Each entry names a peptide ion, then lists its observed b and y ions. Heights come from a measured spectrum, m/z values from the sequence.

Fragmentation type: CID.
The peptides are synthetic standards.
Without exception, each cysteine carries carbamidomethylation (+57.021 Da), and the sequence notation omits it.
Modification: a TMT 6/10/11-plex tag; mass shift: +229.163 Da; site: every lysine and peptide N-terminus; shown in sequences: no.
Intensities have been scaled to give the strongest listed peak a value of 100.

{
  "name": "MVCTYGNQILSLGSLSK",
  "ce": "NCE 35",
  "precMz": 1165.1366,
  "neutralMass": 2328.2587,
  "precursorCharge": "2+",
  "data": [[361.211, 14.82, "b1"], [376.276, 16.66, "y1"], [460.279, 22.22, "b2"], [463.308, 33.33, "y2"], [576.392, 16.66, "y3"], [620.310, 22.22, "b3"], [637.898, 3.70, "y10(2+)"], [663.424, 14.82, "y4"], [720.445, 94.43, "y5"], [721.357, 50.00, "b4"], [723.430, 1.85, "y12(2+)"], [833.529, 42.60, "y6"], [855.485, 5.55, "y14(2+)"], [884.421, 42.60, "b5"], [920.561, 100.00, "y7"], [935.501, 7.41, "y15(2+)"], [941.442, 12.96, "b6"], [985.035, 5.55, "y16(2+)"], [1033.646, 100.00, "y8"], [1055.485, 37.04, "b7"], [1146.729, 83.35, "y9"], [1183.544, 44.43, "b8"], [1274.788, 22.22, "y10"], [1296.628, 64.79, "b9"], [1388.831, 20.37, "y11"], [1409.712, 87.06, "b10"], [1445.853, 59.28, "y12"], [1496.744, 35.18, "b11"], [1608.916, 37.04, "y13"], [1609.828, 24.07, "b12"], [1666.849, 12.96, "b13"], [1709.964, 20.37, "y14"], [1753.881, 11.11, "b14"], [1866.965, 7.41, "b15"], [1869.994, 24.07, "y15"], [1953.998, 9.26, "b16"], [1969.063, 7.41, "y16"]]
}

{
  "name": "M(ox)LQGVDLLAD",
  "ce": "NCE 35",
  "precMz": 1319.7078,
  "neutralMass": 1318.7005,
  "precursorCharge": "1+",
  "data": [[490.290, 2.00, "b2"], [618.348, 10.00, "b3"], [675.370, 4.00, "b4"], [774.438, 18.99, "b5"], [830.425, 1.00, "y8"], [889.465, 66.02, "b6"], [943.509, 3.00, "y9"], [1002.549, 50.00, "b7"], [1115.633, 100.00, "b8"], [1186.670, 85.01, "b9"]]
}

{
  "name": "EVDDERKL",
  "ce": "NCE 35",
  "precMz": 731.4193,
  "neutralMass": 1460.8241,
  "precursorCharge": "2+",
  "data": [[359.213, 11.00, "b1"], [387.755, 16.00, "y4(2+)"], [445.269, 10.00, "y5(2+)"], [458.281, 6.00, "b2"], [487.243, 2.00, "b6(2+)"], [489.360, 12.00, "y2"], [502.782, 2.00, "y6(2+)"], [552.317, 20.00, "y7(2+)"], [573.308, 45.00, "b3"], [645.461, 26.00, "y3"], [665.872, 17.00, "b7(2+)"], [688.335, 100.00, "b4"], [774.503, 83.98, "y4"], [817.378, 16.00, "b5"], [889.530, 38.99, "y5"], [973.479, 6.00, "b6"], [1004.557, 5.00, "y6"], [1103.626, 6.00, "y7"]]
}